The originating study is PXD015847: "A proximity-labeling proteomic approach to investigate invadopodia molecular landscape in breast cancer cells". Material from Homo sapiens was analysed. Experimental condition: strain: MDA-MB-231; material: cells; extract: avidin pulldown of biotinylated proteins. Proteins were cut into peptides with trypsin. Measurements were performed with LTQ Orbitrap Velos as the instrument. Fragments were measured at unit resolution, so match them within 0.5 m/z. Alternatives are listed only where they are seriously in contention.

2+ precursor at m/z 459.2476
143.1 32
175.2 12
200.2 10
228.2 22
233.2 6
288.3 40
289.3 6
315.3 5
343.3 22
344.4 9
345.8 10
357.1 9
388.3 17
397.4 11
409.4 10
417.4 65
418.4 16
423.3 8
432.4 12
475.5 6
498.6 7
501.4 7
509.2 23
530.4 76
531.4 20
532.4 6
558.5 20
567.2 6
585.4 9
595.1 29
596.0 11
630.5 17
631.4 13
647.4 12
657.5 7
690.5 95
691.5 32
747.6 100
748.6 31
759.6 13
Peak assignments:
- y1, 175.2
- y2, 288.3
- y3, 417.4
- y4, 530.4
- y5, 690.5
- y5^2, 345.8
- y6, 747.6
- b2, 228.2
- b3, 388.3
- b4, 501.4
- b5, 630.5
- a1, 143.1
- a2, 200.2
- y3 iso1, 418.4
- y4 iso1, 531.4
- y5 iso1, 691.5
- y6 iso1, 748.6
Peptide matches:
1. [Carbamidomethyl]-LGC[Carbamidomethyl]LEIR 0.70
2. [Carbamidomethyl]-LGC[Carbamidomethyl]LELR 0.15